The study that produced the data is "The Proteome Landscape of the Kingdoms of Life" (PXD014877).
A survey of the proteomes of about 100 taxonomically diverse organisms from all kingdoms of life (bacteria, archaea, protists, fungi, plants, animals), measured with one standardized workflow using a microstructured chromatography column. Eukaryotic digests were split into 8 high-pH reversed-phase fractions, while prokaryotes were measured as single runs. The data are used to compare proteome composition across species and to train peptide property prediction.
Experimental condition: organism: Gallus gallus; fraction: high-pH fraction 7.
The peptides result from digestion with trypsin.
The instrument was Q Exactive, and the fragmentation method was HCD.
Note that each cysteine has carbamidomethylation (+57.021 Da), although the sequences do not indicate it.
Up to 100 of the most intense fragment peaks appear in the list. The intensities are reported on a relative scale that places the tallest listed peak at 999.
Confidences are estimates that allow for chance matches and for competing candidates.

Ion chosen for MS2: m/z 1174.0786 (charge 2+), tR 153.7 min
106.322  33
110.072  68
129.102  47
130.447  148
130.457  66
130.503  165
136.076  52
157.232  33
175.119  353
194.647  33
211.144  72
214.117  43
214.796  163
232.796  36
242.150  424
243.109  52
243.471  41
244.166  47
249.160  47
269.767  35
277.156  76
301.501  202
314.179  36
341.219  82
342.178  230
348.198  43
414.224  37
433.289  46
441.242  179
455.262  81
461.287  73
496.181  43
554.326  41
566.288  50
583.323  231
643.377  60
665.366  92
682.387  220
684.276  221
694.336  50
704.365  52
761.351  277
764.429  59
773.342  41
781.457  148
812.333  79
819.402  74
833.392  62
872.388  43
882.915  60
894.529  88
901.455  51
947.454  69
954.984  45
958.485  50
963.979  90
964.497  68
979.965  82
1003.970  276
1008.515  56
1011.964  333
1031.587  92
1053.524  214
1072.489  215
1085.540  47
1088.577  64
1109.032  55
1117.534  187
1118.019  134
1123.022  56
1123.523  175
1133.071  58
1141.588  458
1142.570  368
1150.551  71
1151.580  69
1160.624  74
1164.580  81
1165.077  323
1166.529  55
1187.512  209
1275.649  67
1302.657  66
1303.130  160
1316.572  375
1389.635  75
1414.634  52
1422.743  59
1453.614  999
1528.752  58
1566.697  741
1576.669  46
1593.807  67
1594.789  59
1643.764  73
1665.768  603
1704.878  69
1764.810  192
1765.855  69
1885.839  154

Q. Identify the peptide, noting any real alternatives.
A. LQVNQVVIHEDFIQSCFDR, probability 99%

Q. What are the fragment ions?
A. 110.072 (imm. H); 175.119 (y1); 214.117 (int. VN); 242.150 (b2); 243.109 (int. NQ); 341.219 (b3); 342.178 (int. QVN); 441.242 (int. VNQV); 455.262 (b4); 566.288 (b5-17); 583.323 (b5); 665.366 (b6-17); 682.387 (b6); 684.276 (y5); 764.429 (b7-17); 781.457 (b7); 812.333 (y6); 833.392 (y13^2+); 882.915 (y14^2+); 894.529 (b8); 947.454 (b16-17^2+); 1003.970 (y16^2+); 1031.587 (b9); 1053.524 (y17^2+); 1072.489 (y8); 1109.032 (y18-17^2+); 1117.534 (y18^2+); 1160.624 (b10); 1165.077 (precursor-18^2+); 1187.512 (y9); 1275.649 (b11); 1316.572 (y10); 1422.743 (b12); 1453.614 (y11); 1566.697 (y12); 1665.768 (y13); 1764.810 (y14)

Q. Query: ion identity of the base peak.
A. For m/z 1453.614, the assignment is y11: the last 11 residues (HEDFIQSCFDR), charge 1+.

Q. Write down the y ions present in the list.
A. y1, y5, y6, y8, y9, y10, y11, y12, y13, y14, y16, y17 and y18.